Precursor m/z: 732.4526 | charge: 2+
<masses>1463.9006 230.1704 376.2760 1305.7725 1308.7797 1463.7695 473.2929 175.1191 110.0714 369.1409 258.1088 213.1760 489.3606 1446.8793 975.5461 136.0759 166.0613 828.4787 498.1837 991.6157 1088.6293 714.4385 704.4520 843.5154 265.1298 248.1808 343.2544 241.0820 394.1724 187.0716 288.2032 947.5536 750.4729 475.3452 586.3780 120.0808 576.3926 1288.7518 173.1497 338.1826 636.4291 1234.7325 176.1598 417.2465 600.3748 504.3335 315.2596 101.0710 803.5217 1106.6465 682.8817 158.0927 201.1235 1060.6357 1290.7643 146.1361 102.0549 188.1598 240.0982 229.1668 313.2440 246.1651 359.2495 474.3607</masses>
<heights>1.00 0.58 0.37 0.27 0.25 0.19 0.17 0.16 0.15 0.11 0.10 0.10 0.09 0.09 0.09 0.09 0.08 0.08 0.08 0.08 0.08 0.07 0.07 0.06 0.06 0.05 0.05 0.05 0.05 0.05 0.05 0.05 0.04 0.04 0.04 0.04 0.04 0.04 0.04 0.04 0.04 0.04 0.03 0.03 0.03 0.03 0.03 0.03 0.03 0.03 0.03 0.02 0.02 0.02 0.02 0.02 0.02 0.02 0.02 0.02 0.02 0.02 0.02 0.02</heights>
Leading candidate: K[TMT6plex]DLQNFLK[TMT6plex]
Confidence: 0.85
Could also be: [TMT6plex]-KDLQNFLK[TMT6plex] (prob. 0.10)
Precursor error: -0.5 ppm
Explained intensity: 51%
Source protein: Protein S100-A9 (S100A9, P06702)
Residues: 43-50
Taxon: Homo sapiens
Precursor neutral mass: 1462.891 Da
Order not shown by the fragments: none
Peaks accounted for for the leading candidate: [(376.2760, "y1"), (489.3606, "y2"), (636.4291, "y3"), (750.4729, "y4"), (991.6157, "y6"), (1106.6465, "y7"), (473.2929, "b2"), (586.3780, "b3"), (714.4385, "b4"), (828.4787, "b5"), (975.5461, "b6"), (1088.6293, "b7"), (359.2495, "y1-NH3"), (947.5536, "a6"), (1060.6357, "a7"), (1463.9006, "prec"), (101.0710, "imm Q"), (120.0808, "imm F"), (230.1704, "intact tag")]

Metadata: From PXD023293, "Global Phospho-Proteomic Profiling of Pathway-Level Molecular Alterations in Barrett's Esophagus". Species: Homo sapiens. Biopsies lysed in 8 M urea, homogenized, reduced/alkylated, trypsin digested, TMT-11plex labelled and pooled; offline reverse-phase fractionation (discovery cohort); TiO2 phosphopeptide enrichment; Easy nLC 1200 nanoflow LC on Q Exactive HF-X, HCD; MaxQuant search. Sample conditions: material: esophageal biopsy; multiplexed: Barrett's esophagus, paired adjacent normal and non-Barrett's control biopsies. The protein sample was treated with trypsin for digestion. Tandem mass spectra were obtained on Q Exactive HF-X. Fragment m/z values are singly charged equivalents where a charge could be assigned, and as recorded otherwise.